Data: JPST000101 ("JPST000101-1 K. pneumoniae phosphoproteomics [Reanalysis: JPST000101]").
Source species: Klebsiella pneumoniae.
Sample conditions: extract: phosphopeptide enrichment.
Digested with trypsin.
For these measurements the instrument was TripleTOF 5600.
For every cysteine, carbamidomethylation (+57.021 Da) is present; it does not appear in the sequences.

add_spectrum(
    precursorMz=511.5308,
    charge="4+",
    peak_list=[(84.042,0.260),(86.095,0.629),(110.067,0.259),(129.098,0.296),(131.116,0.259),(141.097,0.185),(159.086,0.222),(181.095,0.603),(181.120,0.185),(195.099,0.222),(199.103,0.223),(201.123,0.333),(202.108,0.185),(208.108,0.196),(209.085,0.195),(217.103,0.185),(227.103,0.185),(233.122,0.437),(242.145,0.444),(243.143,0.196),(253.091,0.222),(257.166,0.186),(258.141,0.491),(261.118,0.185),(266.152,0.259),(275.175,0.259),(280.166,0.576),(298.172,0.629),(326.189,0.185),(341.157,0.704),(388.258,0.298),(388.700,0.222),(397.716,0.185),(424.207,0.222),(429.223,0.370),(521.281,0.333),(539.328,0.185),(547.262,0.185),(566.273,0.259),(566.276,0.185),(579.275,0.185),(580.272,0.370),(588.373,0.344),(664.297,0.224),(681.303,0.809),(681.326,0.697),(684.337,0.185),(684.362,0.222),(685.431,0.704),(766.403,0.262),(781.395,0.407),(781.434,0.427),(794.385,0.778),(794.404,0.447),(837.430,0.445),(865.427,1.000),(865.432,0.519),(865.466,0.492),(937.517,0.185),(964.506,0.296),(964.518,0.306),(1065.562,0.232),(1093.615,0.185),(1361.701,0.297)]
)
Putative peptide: TGNRHDLAVEPPAPTVLQK (confidence 99%)
Calculated monoisotopic mass: 2042.0909 Da; Explained intensity: 38%; Bond coverage: 11 of 18; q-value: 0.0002; Neutral mass: 2042.094 Da
Fragment annotation: [(275.18, "y2"), (388.26, "y3"), (588.37, "y5"), (685.43, "y6"), (429.22, "b4"), (566.28, "b5"), (681.30, "b6"), (341.16, "b6^2"), (794.39, "b7"), (865.43, "b8"), (964.51, "b9"), (547.26, "b10^2"), (258.14, "y2-NH3"), (388.70, "b7-H2O^2"), (424.21, "b8-H2O^2"), (837.43, "a8"), (266.15, "int. PPA"), (86.10, "Imm-L/I")]